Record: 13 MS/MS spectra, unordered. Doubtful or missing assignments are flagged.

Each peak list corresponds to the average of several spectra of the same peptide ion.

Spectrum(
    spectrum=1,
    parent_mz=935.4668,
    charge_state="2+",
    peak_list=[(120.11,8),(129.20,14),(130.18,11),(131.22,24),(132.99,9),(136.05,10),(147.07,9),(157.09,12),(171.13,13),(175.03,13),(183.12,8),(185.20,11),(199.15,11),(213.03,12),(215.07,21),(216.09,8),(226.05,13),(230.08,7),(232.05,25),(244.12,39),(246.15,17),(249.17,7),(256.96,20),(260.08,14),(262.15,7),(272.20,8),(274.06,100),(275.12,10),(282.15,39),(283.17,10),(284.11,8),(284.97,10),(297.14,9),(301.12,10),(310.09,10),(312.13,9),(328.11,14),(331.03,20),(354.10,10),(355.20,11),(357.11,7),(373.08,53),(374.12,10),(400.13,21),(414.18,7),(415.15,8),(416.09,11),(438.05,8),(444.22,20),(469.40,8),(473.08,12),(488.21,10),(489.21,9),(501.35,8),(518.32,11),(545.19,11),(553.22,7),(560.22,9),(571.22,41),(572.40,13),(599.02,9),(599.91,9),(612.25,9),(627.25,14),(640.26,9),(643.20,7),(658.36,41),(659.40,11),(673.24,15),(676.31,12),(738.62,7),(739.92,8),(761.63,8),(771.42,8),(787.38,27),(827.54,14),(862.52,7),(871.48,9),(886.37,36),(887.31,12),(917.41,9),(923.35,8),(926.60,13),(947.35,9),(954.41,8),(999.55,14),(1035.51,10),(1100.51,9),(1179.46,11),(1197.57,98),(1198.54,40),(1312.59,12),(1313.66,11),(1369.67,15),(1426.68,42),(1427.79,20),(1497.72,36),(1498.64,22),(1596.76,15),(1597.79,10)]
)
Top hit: IC(cam)VAGGDPTIVESPTEPK
Confidence: 0.99
Chemical formula: C80H132N20O29S
Assignments: y1 = 147.07, y2 = 244.12, y5 = 571.22, y6 = 658.36, y7 = 787.38, y8 = 886.37, y9 = 999.55, y10 = 1100.51, y11 = 1197.57, y12 = 1312.59, y13 = 1369.67, y14 = 1426.68, y15 = 1497.72, y16 = 1596.76, b2 = 274.06, b4 = 444.22, b5 = 501.35, b7 = 673.24, b9 = 871.48, y2-H2O = 226.05, y5-H2O = 553.22, y6-H2O = 640.26, a2 = 246.15, a4 = 416.09, y3-H2O or b3-H2O = 355.20, y3 or b3 = 373.08, precursor-H2O++ = 926.60, y5 M+1 = 572.40, y6 M+1 = 659.40, y8 M+1 = 887.31, y11 M+1 = 1198.54, y12 M+1 = 1313.66, y14 M+1 = 1427.79, y15 M+1 = 1498.64, y16 M+1 = 1597.79

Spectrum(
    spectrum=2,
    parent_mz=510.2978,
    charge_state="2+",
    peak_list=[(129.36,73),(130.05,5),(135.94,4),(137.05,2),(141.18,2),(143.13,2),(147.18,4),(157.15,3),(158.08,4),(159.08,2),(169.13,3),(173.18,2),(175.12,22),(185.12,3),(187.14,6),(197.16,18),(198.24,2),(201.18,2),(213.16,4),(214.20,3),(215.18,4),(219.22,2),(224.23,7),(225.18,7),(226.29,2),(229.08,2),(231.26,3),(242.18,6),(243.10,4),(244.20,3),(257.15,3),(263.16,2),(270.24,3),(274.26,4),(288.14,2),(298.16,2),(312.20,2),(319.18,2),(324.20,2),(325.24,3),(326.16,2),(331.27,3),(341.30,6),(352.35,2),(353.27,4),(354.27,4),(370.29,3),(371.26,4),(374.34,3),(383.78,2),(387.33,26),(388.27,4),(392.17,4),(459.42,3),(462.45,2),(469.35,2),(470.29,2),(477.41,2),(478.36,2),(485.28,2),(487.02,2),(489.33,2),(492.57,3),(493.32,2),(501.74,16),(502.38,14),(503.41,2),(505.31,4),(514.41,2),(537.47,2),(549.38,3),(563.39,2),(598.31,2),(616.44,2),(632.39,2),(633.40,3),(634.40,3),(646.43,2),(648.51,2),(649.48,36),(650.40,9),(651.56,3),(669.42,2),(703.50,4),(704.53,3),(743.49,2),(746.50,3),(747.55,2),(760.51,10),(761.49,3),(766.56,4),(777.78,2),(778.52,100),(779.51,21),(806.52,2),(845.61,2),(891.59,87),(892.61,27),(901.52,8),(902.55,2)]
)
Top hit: KLEFDLVR
Confidence: 0.99
Chemical formula: C47H78N12O13
Assignments: y1 = 175.12, y2 = 274.26, y3 = 387.33, y4 = 502.38, y5 = 649.48, y6 = 778.52, y7 = 891.59, b2 = 242.18, b3 = 371.26, b5 = 633.40, b6 = 746.50, y1-H2O = 157.15, y3-NH3 = 370.29, y5-NH3 = 632.39, y6-H2O = 760.51, b2-H2O = 224.23, b3-H2O = 353.27, y3 M+1 = 388.27, y4 M+1 = 503.41, y5 M+1 = 650.40, y6 M+1 = 779.51, y7 M+1 = 892.61

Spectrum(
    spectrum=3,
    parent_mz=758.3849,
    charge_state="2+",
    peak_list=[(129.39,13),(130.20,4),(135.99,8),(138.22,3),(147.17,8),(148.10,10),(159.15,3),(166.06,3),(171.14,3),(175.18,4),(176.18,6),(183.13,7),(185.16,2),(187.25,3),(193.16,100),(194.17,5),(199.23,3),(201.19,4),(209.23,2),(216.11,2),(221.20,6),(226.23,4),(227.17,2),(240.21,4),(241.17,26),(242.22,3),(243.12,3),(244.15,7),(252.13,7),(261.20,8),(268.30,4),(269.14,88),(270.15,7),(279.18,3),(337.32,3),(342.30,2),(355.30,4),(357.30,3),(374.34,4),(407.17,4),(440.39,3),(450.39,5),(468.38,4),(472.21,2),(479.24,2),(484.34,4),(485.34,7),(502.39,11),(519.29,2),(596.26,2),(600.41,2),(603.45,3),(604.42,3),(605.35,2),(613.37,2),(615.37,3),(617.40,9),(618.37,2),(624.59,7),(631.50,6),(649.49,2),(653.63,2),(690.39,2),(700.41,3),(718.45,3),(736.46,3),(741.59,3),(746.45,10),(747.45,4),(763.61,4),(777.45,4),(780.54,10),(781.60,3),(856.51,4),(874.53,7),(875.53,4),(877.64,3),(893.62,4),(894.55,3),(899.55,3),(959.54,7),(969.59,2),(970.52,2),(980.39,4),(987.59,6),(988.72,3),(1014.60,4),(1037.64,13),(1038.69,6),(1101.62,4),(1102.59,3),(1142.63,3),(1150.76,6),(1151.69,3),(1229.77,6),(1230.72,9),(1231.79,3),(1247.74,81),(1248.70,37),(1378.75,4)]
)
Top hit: HMPLGSLYDQLNK
Confidence: 0.99
Chemical formula: C67H106N18O20S
Assignments: y1 = 147.17, y2 = 261.20, y3 = 374.34, y4 = 502.39, y5 = 617.40, y6 = 780.54, y7 = 893.62, y9 = 1037.64, y10 = 1150.76, y11 = 1247.74, y12 = 1378.75, b2 = 269.14, b4 = 479.24, b7 = 736.46, b8 = 899.55, b9 = 1014.60, b10 = 1142.63, y2-NH3 = 244.15, y3-NH3 = 357.30, y4-H2O = 484.34, y4-NH3 = 485.34, y5-NH3 = 600.41, y11-H2O = 1229.77, y11-NH3 = 1230.72, b7-H2O = 718.45, a2 = 241.17, y5 M+1 = 618.37, y6 M+1 = 781.60, y7 M+1 = 894.55, y9 M+1 = 1038.69, y10 M+1 = 1151.69, y11-NH3 M+1 = 1231.79, y11 M+1 = 1248.70

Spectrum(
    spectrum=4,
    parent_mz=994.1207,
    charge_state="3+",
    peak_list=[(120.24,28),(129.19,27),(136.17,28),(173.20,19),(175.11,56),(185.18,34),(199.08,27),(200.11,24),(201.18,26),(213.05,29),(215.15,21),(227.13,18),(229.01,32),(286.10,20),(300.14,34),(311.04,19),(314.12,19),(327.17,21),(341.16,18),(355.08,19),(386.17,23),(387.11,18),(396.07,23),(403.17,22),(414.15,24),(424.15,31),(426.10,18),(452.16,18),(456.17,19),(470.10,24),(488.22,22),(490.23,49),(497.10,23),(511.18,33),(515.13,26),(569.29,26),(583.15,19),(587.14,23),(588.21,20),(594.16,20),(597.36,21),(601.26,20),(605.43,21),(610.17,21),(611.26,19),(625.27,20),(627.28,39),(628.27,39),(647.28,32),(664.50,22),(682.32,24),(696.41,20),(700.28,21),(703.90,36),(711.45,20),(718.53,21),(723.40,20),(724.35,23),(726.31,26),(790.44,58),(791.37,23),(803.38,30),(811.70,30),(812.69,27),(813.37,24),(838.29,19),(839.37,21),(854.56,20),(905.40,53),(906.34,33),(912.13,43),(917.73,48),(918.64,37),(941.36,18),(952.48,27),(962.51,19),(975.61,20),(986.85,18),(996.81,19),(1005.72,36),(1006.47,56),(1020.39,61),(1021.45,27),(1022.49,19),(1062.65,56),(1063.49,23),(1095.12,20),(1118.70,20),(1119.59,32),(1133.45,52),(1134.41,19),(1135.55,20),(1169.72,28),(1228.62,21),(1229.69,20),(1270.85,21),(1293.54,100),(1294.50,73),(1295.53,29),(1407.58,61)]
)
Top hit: GGNPDSN(deam)TLISDTTTVIC(cam)LDDYHSLDR
Confidence: 0.65
Lower-ranked matches: GGN(deam)PDSNTLISDTTTVIC(cam)LDDYHSLDR (confidence 0.35)
Localization is not certain.
Assignments (best match): y1 = 175.11, y3 = 403.17, y4 = 490.23, y5 = 627.28, y5++ = 314.12, y6 = 790.44, y7 = 905.40, y8 = 1020.39, y9 = 1133.45, y10 = 1293.54, y10++ = 647.28, y11++ = 703.90, y14++ = 854.56, y16++ = 962.51, y17++ = 1005.72, y18++ = 1062.65, y20++ = 1169.72, y22++ = 1270.85, b3 = 229.01, y3-NH3 = 386.17, b5-NH3 = 424.15, b9-H2O = 839.37, b13-H2O++ = 628.27, b6-NH3 or y8++ = 511.18, imm(Y) = 136.17, y6 M+1 = 791.37, y7 M+1 = 906.34, y8 M+1 = 1021.45, y9 M+1 = 1134.41, y10 M+1 = 1294.50

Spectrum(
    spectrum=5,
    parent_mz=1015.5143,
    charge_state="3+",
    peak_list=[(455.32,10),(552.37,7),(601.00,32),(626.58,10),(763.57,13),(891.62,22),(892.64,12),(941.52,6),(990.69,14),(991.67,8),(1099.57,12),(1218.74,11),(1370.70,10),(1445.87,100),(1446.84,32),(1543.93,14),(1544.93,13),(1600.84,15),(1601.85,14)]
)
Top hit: HQGTGASGASSSATSTLVPEDLVQIQAYLR
Confidence: 0.90
Chemical formula: C129H210N38O47
Assignments: y6 = 763.57, y7 = 891.62, y8 = 990.69, y10 = 1218.74, y13 = 1543.93, b6 = 552.37, b11 = 941.52, b13 = 1099.57, b14++ = 601.00, b18 = 1600.84, y7 M+1 = 892.64, y8 M+1 = 991.67, y13 M+1 = 1544.93, b18 M+1 = 1601.85

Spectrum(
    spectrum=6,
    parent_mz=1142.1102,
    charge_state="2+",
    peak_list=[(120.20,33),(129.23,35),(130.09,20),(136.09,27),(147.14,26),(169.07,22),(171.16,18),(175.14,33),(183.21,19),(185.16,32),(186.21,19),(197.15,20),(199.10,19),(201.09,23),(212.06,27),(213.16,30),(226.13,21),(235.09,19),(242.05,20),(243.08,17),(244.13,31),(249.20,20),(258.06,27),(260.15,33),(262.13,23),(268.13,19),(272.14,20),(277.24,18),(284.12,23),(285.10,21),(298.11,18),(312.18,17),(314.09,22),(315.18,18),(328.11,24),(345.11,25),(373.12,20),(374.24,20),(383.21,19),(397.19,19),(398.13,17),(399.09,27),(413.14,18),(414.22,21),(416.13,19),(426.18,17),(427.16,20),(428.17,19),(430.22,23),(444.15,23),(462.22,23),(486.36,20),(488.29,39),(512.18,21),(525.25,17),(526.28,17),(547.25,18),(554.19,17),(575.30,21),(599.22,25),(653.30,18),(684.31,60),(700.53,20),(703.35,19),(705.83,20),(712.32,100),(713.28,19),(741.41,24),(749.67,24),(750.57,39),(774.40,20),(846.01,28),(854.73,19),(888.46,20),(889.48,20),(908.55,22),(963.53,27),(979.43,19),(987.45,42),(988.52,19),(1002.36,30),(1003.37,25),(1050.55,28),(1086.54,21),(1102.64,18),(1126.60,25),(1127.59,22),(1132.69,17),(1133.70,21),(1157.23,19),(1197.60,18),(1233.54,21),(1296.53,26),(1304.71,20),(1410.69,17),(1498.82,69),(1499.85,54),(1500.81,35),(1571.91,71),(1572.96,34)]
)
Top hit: FGGAEIHPVAAFVGGVASQEVIK
Confidence: 0.99
Chemical formula: C105H163N27O30
Assignments: y1 = 147.14, y2 = 260.15, y4 = 488.29, y6 = 703.35, y7 = 774.40, y10 = 987.45, y11 = 1086.54, y12 = 1233.54, y13 = 1304.71, y16 = 1571.91, b3 = 262.13, b5 = 462.22, b6 = 575.30, b7 = 712.32, b9 = 908.55, b10 = 979.43, b11 = 1050.55, b12 = 1197.60, b15 = 1410.69, b3-H2O = 244.13, b5-H2O = 444.15, a6 = 547.25, a7 = 684.31, b7 M+1 = 713.28, y10 M+1 = 988.52, y16 M+1 = 1572.96

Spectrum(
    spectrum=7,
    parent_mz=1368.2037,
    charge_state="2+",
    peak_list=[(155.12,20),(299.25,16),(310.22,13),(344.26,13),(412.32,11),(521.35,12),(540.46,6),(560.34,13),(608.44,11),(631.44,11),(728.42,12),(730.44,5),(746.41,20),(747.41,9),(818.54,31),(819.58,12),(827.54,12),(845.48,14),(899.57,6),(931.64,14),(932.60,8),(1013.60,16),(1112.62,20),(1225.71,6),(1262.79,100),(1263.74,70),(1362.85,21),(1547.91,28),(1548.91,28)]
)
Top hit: FTLPGLPEM(ox)SVADVPSFLLPSNPYK
Confidence: 0.90
Chemical formula: C128H195N27O37S
Assignments: y2 = 310.22, y4 = 521.35, y5 = 608.44, y7 = 818.54, y8 = 931.64, y11 = 1262.79, y14 = 1547.91, b3-H2O = 344.26, a8 = 827.54, y7 M+1 = 819.58, y8 M+1 = 932.60, y11 M+1 = 1263.74, y14 M+1 = 1548.91

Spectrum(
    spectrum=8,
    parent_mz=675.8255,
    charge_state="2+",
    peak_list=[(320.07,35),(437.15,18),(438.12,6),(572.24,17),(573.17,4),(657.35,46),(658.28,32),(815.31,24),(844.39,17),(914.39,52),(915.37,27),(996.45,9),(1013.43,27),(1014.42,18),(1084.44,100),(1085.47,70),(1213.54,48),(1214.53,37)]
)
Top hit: HEAVVNEFYSR
Confidence: 0.99
Chemical formula: C60H87N17O19
Assignments: y4 = 572.24, y6 = 815.31, y7 = 914.39, y8 = 1013.43, y9 = 1084.44, y10 = 1213.54, b4 = 437.15, y8-NH3 = 996.45, b3-H2O = 320.07, b4 M+1 = 438.12, y4 M+1 = 573.17, y7 M+1 = 915.37, y8 M+1 = 1014.42, y9 M+1 = 1085.47, y10 M+1 = 1214.53

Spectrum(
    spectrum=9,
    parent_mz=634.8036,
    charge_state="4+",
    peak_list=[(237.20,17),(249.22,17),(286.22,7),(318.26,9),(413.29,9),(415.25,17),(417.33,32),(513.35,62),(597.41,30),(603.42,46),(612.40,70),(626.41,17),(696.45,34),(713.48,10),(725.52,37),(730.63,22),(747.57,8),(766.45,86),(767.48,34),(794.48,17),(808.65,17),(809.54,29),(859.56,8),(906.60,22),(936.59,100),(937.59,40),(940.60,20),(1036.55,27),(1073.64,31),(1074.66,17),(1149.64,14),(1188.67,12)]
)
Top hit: FEHVVLSC(cam)STTSDHGIYWIER
Confidence: 0.90
Chemical formula: C113H166N30O35S
Assignments: y3 = 417.33, y4 = 603.42, y5 = 766.45, y7 = 936.59, y8 = 1073.64, y9 = 1188.67, y15++ = 906.60, b4 = 513.35, b5 = 612.40, b6 = 725.52, y2-H2O = 286.22, y12-H2O++ = 730.63, b7-H2O = 794.48, a2 = 249.22, y5 M+1 = 767.48, y7 M+1 = 937.59, y8 M+1 = 1074.66

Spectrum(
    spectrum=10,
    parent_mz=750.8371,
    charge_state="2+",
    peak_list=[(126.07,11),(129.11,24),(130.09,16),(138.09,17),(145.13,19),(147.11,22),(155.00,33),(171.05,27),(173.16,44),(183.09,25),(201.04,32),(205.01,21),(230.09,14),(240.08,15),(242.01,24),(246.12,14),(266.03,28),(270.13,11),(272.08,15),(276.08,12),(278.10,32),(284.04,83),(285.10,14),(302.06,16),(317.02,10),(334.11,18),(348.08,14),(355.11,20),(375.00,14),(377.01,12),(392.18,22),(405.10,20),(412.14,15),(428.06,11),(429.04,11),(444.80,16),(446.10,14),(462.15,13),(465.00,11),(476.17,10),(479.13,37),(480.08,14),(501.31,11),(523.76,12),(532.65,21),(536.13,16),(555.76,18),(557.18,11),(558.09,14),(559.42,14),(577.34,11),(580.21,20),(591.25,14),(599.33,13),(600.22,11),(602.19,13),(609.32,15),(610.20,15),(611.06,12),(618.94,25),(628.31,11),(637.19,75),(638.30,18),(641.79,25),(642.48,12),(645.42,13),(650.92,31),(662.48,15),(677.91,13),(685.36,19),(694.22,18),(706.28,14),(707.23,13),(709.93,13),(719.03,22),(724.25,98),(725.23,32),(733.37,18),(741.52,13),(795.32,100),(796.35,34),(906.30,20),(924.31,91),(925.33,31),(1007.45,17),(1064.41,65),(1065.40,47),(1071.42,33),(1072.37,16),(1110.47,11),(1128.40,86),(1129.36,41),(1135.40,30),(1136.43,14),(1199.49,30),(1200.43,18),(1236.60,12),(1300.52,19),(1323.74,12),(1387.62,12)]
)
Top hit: ISTAGM(ox)EASGTSNMK
Confidence: 0.99
Chemical formula: C58H101N17O25S2
Assignments: y1 = 147.11, y2 = 278.10, y3 = 392.18, y4 = 479.13, y5 = 580.21, y6 = 637.19, y7 = 724.25, y8 = 795.32, y9 = 924.31, y10 = 1071.42, y10++ = 536.13, y11 = 1128.40, y12 = 1199.49, y13 = 1300.52, y13++ = 650.92, y14 = 1387.62, y14++ = 694.22, b2 = 201.04, b3 = 302.06, b6 = 577.34, b7 = 706.28, y4-NH3 = 462.15, y9-H2O = 906.30, b2-H2O = 183.09, b3-H2O = 284.04, b4-H2O = 355.11, b5-H2O = 412.14, a2 = 173.16, y4 M+1 = 480.08, y6 M+1 = 638.30, y7 M+1 = 725.23, y8 M+1 = 796.35, y9 M+1 = 925.33, y10 M+1 = 1072.37, y11 M+1 = 1129.36, y12 M+1 = 1200.43

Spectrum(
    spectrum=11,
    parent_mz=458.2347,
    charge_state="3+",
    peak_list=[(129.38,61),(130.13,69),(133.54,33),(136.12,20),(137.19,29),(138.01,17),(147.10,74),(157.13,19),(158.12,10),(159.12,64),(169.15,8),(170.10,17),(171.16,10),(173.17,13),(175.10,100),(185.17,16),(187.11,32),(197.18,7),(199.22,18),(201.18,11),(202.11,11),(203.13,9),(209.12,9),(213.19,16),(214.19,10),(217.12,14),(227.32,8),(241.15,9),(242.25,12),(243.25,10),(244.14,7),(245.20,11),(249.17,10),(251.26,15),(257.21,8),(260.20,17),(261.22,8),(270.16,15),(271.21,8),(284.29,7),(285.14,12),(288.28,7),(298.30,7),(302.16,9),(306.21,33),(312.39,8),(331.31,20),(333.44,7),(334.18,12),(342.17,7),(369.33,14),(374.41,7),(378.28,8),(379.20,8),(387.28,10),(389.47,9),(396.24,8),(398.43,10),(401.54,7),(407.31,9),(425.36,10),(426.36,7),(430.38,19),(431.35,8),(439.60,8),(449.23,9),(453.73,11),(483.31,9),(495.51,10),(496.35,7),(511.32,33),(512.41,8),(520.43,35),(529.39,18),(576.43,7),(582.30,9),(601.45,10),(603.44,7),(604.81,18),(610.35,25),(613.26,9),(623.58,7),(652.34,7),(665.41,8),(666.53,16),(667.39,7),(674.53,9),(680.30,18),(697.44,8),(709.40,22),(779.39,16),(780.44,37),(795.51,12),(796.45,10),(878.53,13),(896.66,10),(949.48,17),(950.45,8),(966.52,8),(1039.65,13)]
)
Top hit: FWDEEHVVAIK
Confidence: 0.99
Chemical formula: C65H93N15O18
Assignments: y1 = 147.10, y2 = 260.20, y3 = 331.31, y4 = 430.38, y5 = 529.39, y6 = 666.53, y7 = 795.51, y7++ = 398.43, y9 = 1039.65, y9++ = 520.43, y10++ = 613.26, b2 = 334.18, b3 = 449.23, y2-H2O = 242.25, a2 = 306.21, imm(W) = 159.12, y4 M+1 = 431.35, y6 M+1 = 667.39

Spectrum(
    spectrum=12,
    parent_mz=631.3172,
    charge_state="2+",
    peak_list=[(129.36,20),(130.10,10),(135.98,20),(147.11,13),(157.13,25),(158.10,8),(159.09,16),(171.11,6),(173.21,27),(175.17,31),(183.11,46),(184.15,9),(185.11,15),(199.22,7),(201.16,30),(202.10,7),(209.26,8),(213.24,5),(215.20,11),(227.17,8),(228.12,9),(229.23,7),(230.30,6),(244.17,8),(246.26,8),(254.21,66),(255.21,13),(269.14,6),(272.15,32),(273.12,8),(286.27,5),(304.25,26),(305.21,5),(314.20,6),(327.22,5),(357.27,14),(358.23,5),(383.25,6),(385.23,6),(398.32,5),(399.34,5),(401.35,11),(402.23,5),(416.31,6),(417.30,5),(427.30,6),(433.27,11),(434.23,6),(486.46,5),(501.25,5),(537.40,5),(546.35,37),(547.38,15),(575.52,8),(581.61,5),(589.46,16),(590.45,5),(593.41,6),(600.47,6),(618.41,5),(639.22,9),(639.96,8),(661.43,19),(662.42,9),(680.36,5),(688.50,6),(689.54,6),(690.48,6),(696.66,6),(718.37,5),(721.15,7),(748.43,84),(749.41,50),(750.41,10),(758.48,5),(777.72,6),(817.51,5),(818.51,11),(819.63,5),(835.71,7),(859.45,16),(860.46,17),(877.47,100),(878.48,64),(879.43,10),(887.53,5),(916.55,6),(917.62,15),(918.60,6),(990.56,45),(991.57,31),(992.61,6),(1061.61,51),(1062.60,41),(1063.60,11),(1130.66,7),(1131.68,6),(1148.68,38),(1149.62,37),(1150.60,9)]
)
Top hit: ISALESDIEER
Confidence: 0.99
Chemical formula: C52H88N14O22
Assignments: y1 = 175.17, y2 = 304.25, y3 = 433.27, y4 = 546.35, y5 = 661.43, y6 = 748.43, y7 = 877.47, y8 = 990.56, y9 = 1061.61, y10 = 1148.68, b2 = 201.16, b3 = 272.15, b4 = 385.23, y1-H2O = 157.13, y2-H2O = 286.27, y3-NH3 = 416.31, y7-H2O = 859.45, y7-NH3 = 860.46, y10-H2O = 1130.66, b2-H2O = 183.11, b3-H2O = 254.21, a2 = 173.21, a3 = 244.17, a4 = 357.27, y4 M+1 = 547.38, y5 M+1 = 662.42, y6 M+1 = 749.41, y7 M+1 = 878.48, y8 M+1 = 991.57, y9 M+1 = 1062.60

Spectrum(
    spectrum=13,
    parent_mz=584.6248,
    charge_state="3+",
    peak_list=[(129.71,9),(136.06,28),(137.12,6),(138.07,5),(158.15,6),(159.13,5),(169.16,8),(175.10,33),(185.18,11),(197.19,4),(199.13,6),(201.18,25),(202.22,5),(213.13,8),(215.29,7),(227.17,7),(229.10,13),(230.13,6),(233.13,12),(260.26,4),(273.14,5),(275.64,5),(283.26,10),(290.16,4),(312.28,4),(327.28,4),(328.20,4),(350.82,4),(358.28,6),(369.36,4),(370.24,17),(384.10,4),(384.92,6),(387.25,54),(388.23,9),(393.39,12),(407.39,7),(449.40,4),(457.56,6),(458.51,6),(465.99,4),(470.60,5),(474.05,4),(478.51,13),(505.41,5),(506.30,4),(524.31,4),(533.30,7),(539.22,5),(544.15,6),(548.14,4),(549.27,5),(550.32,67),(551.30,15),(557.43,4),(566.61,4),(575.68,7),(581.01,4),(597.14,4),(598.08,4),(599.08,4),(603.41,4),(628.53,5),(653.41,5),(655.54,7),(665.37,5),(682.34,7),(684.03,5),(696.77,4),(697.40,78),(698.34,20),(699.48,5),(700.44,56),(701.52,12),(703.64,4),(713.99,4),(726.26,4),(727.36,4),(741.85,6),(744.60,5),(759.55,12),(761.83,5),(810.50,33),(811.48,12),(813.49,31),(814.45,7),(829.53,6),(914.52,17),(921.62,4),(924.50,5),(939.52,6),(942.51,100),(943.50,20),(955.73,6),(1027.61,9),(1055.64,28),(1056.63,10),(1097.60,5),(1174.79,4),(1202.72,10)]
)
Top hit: GERLEDLELFYPDR
Confidence: 0.99
Chemical formula: C78H118N20O26
Assignments: y1 = 175.10, y2 = 290.16, y3 = 387.25, y4 = 550.32, y5 = 697.40, y6 = 810.50, y7 = 939.52, b4++ = 229.10, b6 = 700.44, b7 = 813.49, b7++ = 407.39, b8 = 942.51, b9 = 1055.64, b10 = 1202.72, y1-NH3 = 158.15, y3-NH3 = 370.24, y4-NH3 = 533.30, b2-H2O = 169.16, b6-H2O = 682.34, b8-H2O = 924.50, imm(Y) = 136.06, y3 M+1 = 388.23, y4 M+1 = 551.30, y5 M+1 = 698.34, b6 M+1 = 701.52, y6 M+1 = 811.48, b7 M+1 = 814.45, b8 M+1 = 943.50, b9 M+1 = 1056.63

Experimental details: The sample comes from Zea mays. Tandem mass spectra were obtained by HCD. Expect fragment mass errors of up to 0.5 m/z.